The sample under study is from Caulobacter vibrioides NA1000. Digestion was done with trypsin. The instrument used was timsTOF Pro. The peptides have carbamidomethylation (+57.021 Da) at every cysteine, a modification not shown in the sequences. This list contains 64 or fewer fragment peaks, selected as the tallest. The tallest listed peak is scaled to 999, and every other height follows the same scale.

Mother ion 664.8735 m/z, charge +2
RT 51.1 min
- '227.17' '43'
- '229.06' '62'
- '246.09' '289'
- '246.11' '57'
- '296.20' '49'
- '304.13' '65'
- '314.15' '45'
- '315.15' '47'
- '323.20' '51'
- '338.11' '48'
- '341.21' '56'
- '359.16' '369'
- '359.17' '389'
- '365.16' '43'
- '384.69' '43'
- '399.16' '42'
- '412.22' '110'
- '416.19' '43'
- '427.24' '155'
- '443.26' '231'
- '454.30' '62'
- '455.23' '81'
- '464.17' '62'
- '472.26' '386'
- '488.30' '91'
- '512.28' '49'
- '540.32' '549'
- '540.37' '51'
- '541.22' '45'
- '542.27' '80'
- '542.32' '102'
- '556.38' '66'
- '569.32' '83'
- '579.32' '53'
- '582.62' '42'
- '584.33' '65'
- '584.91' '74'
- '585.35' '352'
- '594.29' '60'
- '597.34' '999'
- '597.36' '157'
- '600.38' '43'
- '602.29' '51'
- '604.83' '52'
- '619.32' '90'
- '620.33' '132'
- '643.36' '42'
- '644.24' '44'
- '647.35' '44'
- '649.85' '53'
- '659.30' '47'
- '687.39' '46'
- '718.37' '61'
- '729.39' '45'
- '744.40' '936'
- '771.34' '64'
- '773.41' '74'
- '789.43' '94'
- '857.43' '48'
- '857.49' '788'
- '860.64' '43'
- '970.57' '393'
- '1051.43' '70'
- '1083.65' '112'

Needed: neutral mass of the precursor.
Result 1327.732 Da; calc: (m/z − 1.00728) × 2.

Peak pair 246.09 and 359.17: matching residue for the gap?
A gap of 113.08 fits leucine or isoleucine (L/I), residue mass 113.08.

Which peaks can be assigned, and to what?
229.06 → b2-17
246.09 → b2
359.17 → b3
443.26 → y5
454.30 → int NLIL
455.23 → b4-17
472.26 → b4
540.32 → y6
542.32 → y11(2+)
585.35 → b5
597.34 → y7
744.40 → y8
789.43 → b7
857.49 → y9
970.57 → y10
1083.65 → y11

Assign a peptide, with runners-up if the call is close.
MNLILFGPPAAGK
Probability: 99%
Runners-up: nothing close

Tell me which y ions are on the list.
y5, y6, y7, y8, y9, y10 and y11.